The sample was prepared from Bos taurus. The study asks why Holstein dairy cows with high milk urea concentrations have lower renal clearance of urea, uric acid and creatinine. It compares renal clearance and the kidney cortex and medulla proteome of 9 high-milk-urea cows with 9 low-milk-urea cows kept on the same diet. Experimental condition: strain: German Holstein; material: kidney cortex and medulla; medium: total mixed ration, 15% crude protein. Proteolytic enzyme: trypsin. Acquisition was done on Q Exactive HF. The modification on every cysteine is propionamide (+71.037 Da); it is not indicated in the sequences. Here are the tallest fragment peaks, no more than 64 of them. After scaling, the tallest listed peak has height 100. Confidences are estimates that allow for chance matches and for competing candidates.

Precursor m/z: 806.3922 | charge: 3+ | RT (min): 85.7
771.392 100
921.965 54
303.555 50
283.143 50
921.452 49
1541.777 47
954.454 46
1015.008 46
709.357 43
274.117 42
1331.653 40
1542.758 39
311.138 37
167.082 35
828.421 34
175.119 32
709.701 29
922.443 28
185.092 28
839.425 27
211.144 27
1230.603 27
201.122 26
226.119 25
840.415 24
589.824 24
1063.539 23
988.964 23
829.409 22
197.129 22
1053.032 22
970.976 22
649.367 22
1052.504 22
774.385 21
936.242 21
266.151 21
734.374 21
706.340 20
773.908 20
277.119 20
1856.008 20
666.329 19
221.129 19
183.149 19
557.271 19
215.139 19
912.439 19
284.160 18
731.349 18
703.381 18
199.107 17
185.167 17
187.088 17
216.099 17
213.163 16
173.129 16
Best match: GSFPSVWN(deam)PITYLDHNNLWR, probability 0.60; or none of these, probability 0.40
Measured neutral mass: 2416.155 Da
Interpreted peaks:
ion	m/z
y_1	175.119
int(PSV-H2O)	266.151
b_3-H2O	274.117
int(PSV)	284.160
b_6-H2O	557.271
y_10++	666.329
y_17+++	709.357
y_12++	771.392
y_6	839.425
y_14++	921.965
y_7	954.454
y_16++	1015.008
y_17++	1063.539
y_9	1230.603
y_10	1331.653
y_12	1541.777